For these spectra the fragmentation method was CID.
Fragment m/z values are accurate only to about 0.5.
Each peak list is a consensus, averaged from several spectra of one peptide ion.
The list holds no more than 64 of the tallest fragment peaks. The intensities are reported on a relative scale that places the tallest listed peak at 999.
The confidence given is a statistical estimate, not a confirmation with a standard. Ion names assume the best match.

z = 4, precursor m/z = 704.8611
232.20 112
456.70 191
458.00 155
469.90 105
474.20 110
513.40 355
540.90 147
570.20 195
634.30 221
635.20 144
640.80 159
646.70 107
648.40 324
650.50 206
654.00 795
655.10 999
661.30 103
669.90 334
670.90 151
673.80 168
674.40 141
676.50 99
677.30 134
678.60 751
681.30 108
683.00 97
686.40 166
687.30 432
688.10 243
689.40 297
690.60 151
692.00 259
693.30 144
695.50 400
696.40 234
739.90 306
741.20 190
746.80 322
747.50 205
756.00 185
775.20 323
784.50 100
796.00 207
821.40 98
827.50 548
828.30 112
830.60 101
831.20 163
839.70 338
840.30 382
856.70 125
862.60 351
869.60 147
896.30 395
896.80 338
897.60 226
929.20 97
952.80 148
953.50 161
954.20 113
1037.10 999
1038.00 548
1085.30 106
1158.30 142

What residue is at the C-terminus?
Arginine, R.

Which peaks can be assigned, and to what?
y2 +GR (232.20) | y6 (648.40) | y10^2+ (540.90) | y12^2+ +PE (654.00) | y13^2+ +A (689.40) | y14^2+ +T (739.90) | y16^2+ +EA (840.30) | y17^2+ +I (896.30) | y24^3+ (827.50) | b7 (676.50) | b9^2+ +VH (456.70) | b10^2+ +L (513.40) | b12^2+ +IE (634.30) | b13^2+ +A (669.90) | b15^2+ +TA (756.00) | b21^2+ (1085.30) | b25^3+ (862.60) | y21^3+ or b15-18^2+ (746.80)

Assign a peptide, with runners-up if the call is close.
LSHGALPVHLIEATAPESHAHPGFDGR, 0.99

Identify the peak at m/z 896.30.
That peak, m/z 896.30, is y17^2+: the last 17 residues (IEATAPESHAHPGFDGR), charge 2+.